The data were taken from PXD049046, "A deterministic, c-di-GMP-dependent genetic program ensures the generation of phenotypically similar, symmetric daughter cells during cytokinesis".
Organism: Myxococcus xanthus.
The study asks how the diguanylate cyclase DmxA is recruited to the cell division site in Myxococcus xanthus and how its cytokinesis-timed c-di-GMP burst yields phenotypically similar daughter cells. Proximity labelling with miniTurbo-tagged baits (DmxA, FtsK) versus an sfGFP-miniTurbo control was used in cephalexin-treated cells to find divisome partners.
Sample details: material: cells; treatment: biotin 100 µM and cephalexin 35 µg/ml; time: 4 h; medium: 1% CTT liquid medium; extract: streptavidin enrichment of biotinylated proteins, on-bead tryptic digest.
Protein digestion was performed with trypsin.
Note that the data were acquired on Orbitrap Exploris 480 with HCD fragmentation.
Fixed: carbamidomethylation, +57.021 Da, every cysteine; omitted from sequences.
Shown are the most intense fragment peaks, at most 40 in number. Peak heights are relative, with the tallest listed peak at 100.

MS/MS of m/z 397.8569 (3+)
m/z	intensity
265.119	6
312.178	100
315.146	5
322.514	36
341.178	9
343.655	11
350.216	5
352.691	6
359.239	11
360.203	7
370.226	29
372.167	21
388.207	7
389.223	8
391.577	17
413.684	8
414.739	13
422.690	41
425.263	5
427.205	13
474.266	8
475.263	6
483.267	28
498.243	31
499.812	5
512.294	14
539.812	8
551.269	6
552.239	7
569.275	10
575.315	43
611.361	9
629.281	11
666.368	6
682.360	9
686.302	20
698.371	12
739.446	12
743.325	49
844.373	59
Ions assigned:
- 312.178: y2
- 315.146: y5^2
- 343.655: y6^2
- 372.167: y7^2
- 413.684: y8-H2O^2
- 422.690: y8^2
- 427.205: y3
- 498.243: y4
- 629.281: y5
- 686.302: y6
- 743.325: y7
- 844.373: y8
Hits: {"FSITGGMADHR": "99%"}
Theoretical neutral mass: 1190.5502 Da | Precursor mass error: -1.1 ppm | Explained intensity: 52%